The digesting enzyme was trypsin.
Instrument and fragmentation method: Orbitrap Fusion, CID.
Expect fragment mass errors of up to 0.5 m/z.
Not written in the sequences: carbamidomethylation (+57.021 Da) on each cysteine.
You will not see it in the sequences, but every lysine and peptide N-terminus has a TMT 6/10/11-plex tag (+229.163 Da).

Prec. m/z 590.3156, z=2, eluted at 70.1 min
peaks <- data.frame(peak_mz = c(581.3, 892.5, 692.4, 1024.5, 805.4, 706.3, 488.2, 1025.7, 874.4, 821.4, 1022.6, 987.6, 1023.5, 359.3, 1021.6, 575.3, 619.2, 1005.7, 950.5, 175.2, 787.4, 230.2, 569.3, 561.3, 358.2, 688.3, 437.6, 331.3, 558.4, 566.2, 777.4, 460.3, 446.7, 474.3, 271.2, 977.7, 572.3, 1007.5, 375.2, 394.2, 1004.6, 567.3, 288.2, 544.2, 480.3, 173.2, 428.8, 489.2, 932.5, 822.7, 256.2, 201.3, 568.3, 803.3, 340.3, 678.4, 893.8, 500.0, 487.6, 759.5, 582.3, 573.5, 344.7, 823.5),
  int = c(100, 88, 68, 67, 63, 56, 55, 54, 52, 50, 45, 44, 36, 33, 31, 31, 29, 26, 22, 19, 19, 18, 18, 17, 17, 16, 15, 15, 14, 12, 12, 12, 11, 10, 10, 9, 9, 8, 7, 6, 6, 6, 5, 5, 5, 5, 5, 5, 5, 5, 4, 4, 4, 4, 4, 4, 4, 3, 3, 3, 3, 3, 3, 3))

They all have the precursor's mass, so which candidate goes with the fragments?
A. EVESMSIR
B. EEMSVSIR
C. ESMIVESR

Pick B, EEMSVSIR. b and y ions with a match: 8 for A, 14 for B and 5 for C.

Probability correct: 0.99
Ions assigned:
175.2 → y1
271.2 → y2-NH3
288.2 → y2
331.3 → a1
358.2 → y3-NH3
359.3 → b1
375.2 → y3
460.3 → a2
474.3 → y4
488.2 → b2
489.2 → b2 isotope
561.3 → y5
581.3 → p-H2O²⁺
619.2 → b3
678.4 → a4
688.3 → b4-H2O
692.4 → y6
706.3 → b4
787.4 → b5-H2O
805.4 → b5
821.4 → y7
874.4 → b6-H2O
892.5 → b6